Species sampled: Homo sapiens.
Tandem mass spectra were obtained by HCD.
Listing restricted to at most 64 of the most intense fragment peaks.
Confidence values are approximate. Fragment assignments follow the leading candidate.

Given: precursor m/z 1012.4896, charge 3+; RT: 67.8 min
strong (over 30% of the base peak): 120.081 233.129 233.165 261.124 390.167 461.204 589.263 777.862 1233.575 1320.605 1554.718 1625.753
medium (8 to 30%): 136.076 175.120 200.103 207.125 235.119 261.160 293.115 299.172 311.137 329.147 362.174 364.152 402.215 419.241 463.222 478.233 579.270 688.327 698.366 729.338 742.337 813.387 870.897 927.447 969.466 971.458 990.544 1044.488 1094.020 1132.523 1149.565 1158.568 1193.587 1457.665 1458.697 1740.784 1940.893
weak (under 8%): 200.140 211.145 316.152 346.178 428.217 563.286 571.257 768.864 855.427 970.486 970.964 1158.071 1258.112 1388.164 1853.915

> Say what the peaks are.
y1 175.12, y3 419.24, y4 579.27, y5 742.34, y6 855.43, y6²⁺ 428.22, y7 969.47, y8 1132.52, y9 1233.58, y10 1320.61, y11 1457.67, y11²⁺ 729.34, y12 1554.72, y12²⁺ 777.86, y13 1625.75, y13²⁺ 813.39, y14 1740.78, y14²⁺ 870.90, y15²⁺ 927.45, y16 1940.89, y16²⁺ 970.96, y17²⁺ 1044.49, y18²⁺ 1094.02, y19²⁺ 1158.07, y20²⁺ 1193.59, y21²⁺ 1258.11, y23²⁺ 1388.16, b2 261.16, y3-NH3 402.22, y12-H2O²⁺ 768.86, a2 233.17, internal AQ 200.10, internal PH-CO 207.13, internal LP 211.15, internal PY-CO 233.13, internal PH 235.12, internal PY 261.12, internal YE 293.12, internal AQV 299.17, internal EAQ-H2O 311.14, internal SLD 316.15, internal EAQ 329.15, internal YEA 364.15, internal PYE 390.17, internal PYEA 461.20, internal FSLD 463.22, internal PYEAQ 589.26, internal PYEAQV 688.33, immonium F 120.08, immonium Y 136.08, y16²⁺+i 971.46, y19²⁺+i 1158.57

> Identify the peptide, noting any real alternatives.
FLPYEAQVFSLDAPHSTYNLYC(cam)PFR, 99%

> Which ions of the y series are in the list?
y1, y3, y4, y5, y6, y7, y8, y9, y10, y11, y12, y13, y14, y15, y16, y17, y18, y19, y20, y21 and y23.

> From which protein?
Syntaxin-binding protein 2 (STXBP2, Q15833), residues 137 to 161.